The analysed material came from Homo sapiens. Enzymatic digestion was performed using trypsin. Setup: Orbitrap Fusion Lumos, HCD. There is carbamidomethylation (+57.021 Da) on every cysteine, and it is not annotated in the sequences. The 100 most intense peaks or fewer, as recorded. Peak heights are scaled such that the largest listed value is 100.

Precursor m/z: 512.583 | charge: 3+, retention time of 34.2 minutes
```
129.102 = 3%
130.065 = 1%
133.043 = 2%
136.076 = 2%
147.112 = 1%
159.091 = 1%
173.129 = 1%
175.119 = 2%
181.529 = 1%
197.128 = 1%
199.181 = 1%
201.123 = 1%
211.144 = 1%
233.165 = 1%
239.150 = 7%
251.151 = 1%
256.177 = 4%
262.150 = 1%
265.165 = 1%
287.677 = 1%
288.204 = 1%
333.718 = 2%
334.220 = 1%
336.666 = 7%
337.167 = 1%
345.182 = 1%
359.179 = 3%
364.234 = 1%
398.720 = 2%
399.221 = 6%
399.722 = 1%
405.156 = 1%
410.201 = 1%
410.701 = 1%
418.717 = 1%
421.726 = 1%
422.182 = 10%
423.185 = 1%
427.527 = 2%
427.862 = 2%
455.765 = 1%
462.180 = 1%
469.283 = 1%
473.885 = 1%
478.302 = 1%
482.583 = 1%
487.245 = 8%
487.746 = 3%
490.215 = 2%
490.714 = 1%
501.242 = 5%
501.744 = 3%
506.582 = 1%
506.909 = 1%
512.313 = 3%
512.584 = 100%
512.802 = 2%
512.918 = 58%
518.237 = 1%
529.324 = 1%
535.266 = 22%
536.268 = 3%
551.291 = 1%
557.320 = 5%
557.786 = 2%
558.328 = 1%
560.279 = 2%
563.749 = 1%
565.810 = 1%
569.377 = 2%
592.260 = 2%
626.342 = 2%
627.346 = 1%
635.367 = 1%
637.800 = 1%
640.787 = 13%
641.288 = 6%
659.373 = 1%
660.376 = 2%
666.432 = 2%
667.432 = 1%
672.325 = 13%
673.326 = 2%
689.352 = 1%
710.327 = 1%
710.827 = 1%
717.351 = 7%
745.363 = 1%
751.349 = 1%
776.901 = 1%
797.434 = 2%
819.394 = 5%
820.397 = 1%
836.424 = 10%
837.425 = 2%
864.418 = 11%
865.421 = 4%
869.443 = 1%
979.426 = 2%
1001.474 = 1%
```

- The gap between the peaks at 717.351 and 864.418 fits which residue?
  Here the gap is 147.067, a match for phenylalanine (F) with its residue mass of 147.068.

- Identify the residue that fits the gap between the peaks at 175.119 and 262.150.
  The residue mass of serine (S) is 87.032, which matches the gap of 87.031.

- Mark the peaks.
  133.043 (C(cam) immonium); 175.119 (y1); 239.150 (b2-17); 251.151 (internal HL); 256.177 (b2); 262.150 (y2); 336.666 (y5^2+); 337.167 (y5^2+ isotope); 359.179 (b6^2+); 405.156 (y3-17); 410.201 (y6^2+); 422.182 (y3); 423.185 (y3 isotope); 427.527 (y10^3+); 427.862 (y10^3+ isotope); 462.180 (internal PGFC); 490.215 (y7^2+); 490.714 (y7^2+ isotope); 501.242 (b8^2+); 501.744 (b8^2+ isotope); 506.582 (p-18^3+); 506.909 (p-17^3+); 512.584 (p^3+); 512.918 (p^3+ isotope); 518.237 (y4-17); 529.324 (a5); 535.266 (y4); 536.268 (y4 isotope); 557.320 (b5); 557.786 (b9^2+); 558.328 (b5 isotope); 563.749 (y8^2+); 592.260 (y9^2+); 637.800 (b10^2+); 640.787 (y10^2+); 641.288 (y10^2+ isotope); 672.325 (y5); 673.326 (y5 isotope); 689.352 (a6); 710.327 (y11-17^2+); 710.827 (y11-17^2+ isotope); 717.351 (b6); 819.394 (y6); 820.397 (y6 isotope); 836.424 (a7); 837.425 (a7 isotope); 864.418 (b7); 865.421 (b7 isotope); 979.426 (y7); 1001.474 (b8)

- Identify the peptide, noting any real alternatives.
  VRPGFCFHLCSR
Est. probability: 99%